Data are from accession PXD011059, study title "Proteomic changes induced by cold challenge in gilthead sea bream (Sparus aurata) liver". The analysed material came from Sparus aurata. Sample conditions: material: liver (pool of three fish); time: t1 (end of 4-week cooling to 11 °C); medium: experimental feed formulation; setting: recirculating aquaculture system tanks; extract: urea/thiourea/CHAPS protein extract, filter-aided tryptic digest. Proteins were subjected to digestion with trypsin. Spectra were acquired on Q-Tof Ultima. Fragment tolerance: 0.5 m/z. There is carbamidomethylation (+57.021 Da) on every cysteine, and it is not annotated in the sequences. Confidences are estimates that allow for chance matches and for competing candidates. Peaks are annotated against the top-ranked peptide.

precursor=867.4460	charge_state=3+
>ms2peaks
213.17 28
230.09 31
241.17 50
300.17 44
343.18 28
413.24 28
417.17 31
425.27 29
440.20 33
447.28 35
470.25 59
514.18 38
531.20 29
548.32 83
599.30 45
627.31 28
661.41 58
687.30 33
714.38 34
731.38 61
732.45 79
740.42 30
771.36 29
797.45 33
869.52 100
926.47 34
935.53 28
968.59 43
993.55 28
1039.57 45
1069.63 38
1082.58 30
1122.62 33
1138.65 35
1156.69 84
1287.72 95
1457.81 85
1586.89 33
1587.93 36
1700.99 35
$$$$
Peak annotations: 213.17 is a2; 241.17 is b2; 447.28 is y4; 470.25 is b4; 531.20 is y5-NH3; 548.32 is y5; 661.41 is y6; 731.38 is b6; 732.45 is y7; 771.36 is b7-NH3; 869.52 is y8; 968.59 is y9; 1069.63 is y10; 1138.65 is y11-H2O; 1156.69 is y11; 1287.72 is y12; 1457.81 is y14; 1586.89 is y15; 1587.93 is y15 M+1
Assignment: [+27.9949]-VINDNFGIIEGLMSTVHAITATQK 70%; else anything else 30%